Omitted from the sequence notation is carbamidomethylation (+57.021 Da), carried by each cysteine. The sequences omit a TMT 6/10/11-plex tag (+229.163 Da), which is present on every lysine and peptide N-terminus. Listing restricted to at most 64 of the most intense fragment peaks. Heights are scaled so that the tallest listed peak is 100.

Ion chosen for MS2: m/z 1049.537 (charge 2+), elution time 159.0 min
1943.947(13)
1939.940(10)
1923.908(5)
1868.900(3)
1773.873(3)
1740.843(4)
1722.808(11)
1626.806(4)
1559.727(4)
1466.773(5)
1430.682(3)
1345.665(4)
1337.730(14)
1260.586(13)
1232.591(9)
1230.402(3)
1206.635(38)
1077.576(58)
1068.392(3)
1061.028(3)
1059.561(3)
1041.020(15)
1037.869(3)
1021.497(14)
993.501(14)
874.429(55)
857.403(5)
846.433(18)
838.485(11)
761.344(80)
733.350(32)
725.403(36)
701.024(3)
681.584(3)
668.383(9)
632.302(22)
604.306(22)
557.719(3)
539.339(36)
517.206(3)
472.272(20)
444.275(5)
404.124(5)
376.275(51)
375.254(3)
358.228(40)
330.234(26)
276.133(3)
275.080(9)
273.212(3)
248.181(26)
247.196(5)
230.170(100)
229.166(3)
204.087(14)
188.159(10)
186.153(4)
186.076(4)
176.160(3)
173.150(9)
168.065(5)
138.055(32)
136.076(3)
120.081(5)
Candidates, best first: {"QNCELFE[Dehydrated]QLGEYK": 0.90}
Explained intensity: 81%
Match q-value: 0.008
Organism: Homo sapiens
Measured neutral mass: 2097.059 Da
Order taken from the database: E7-Q8
Ions assigned: 376.275 -> y1 | 539.339 -> y2 | 668.383 -> y3 | 725.403 -> y4 | 838.485 -> y5 | 1077.576 -> y7 | 1337.730 -> y9 | 1466.773 -> y10 | 1626.806 -> y11 | 1740.843 -> y12 | 358.228 -> b1 | 472.272 -> b2 | 632.302 -> b3 | 761.344 -> b4 | 874.429 -> b5 | 1021.497 -> b6 | 1260.586 -> b8 | 1430.682 -> b10 | 1559.727 -> b11 | 1722.808 -> b12 | 1059.561 -> y7-H2O | 1206.635 -> y8-H2O | 857.403 -> b5-NH3 | 330.234 -> a1 | 444.275 -> a2 | 604.306 -> a3 | 733.350 -> a4 | 846.433 -> a5 | 993.501 -> a6 | 1232.591 -> a8 | 1041.020 -> prec-NH3++ | 275.080 -> NC internal | 404.124 -> NCE internal | 517.206 -> NCEL internal | 120.081 -> immonium F | 136.076 -> immonium Y | 230.170 -> cleaved tag

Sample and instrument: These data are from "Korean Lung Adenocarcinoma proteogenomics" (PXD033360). Taxonomy: Homo sapiens. Recorded for this sample: material: lung tissue; clinical group: never-smoker lung adenocarcinoma without EGFR or ALK alteration; extract: tryptic peptides, high-pH reversed-phase fraction, global proteome; fraction: 20. Proteins were subjected to digestion with trypsin. Which instrument and fragmentation? Q Exactive and HCD.